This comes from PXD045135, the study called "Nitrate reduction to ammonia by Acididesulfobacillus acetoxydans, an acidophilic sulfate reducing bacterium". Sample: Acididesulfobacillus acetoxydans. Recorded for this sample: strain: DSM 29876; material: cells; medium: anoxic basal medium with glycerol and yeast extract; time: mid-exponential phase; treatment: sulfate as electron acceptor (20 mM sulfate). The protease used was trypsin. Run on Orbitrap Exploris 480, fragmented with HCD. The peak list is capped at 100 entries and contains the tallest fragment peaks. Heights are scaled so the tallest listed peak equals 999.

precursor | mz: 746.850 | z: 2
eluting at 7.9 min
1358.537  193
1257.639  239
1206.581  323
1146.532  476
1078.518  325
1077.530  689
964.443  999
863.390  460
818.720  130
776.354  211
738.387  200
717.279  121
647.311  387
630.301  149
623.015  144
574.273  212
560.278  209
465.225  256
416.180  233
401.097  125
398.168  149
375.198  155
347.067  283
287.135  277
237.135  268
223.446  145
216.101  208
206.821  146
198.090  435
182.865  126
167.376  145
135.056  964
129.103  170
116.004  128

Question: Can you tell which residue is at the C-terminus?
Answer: Lysine, symbol K.

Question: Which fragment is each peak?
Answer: 375.20 (y4); 560.28 (y6); 647.31 (y7); 776.35 (y8); 863.39 (y9); 964.44 (y10); 1077.53 (y11); 1206.58 (y12); 216.10 (b3); 287.14 (b4); 416.18 (b5); 630.30 (b7); 129.10 (y1-H2O); 198.09 (b3-H2O); 398.17 (b5-H2O)

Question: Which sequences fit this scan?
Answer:
1. GSAAELTSESGQNGGK (confidence 99%)

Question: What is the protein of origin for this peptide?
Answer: 4Fe-4S ferredoxin, iron-sulphur binding, conserved site (DEACI_1303, A0A8S0X498), residues 187 to 202.

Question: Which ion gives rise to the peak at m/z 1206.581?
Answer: m/z 1206.581 represents y12, namely the last 12 residues (ELTSESGQNGGK), charge 1+.

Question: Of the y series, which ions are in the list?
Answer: y4, y6, y7, y8, y9, y10, y11 and y12.